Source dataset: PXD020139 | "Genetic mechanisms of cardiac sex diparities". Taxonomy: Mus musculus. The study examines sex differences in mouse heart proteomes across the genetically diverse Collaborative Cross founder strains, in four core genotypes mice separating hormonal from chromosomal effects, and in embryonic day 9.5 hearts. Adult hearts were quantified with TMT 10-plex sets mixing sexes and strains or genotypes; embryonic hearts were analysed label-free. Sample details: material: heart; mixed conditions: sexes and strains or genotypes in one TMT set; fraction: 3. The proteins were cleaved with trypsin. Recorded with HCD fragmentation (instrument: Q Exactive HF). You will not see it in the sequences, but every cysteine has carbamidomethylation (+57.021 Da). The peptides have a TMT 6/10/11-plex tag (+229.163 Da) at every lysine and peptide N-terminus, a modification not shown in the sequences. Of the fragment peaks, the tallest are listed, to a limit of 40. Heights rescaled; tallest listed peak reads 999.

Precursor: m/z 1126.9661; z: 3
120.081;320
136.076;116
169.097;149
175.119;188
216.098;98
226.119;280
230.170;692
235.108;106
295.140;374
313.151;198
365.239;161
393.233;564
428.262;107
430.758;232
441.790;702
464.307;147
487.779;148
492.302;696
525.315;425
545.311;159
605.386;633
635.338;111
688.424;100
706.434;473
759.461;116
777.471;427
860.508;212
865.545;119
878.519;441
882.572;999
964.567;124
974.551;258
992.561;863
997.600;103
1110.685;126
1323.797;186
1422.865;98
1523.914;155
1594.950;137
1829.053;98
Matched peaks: 175.119: y_1, 428.262: y_4, 525.315: y_5, 882.572: y_6, 441.790: y_6²⁺, 997.600: y_7, 1110.685: y_8, 1323.797: y_10, 1422.865: y_11, 1523.914: y_12, 1594.950: y_13, 1829.053: y_15, 964.567: y_16²⁺, 393.233: b_1, 492.302: b_2, 605.386: b_3, 706.434: b_4, 777.471: b_5, 878.519: b_6, 992.561: b_7, 865.545: y_6-NH3, 688.424: b_4-H2O, 759.461: b_5-H2O, 860.508: b_6-H2O, 974.551: b_7-H2O, 365.239: a_1, 464.307: a_2, 169.097: int. PA, 216.098: int. TN, 226.119: int. PAG, 235.108: int. SF, 295.140: int. TNP-H2O, 313.151: int. TNP, 120.081: Imm-F, 136.076: Imm-Y, 230.170: intact tag
Peptide: YVITATNPAGSFVAYATVNVLDKPGPVR (prob. 0.99)
Mods: only the fixed ones
Monoisotopic mass: 3377.8753 Da
Cleavages seen: 19 of 27
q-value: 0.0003
Protein: Titin (Ttn, A2ASS6)
Protein's organism: Mus musculus
Neutral mass: 3377.876 Da
Order not fixed by the main ion series: P8-F12, A14-Y15, N19-V20, G25-V27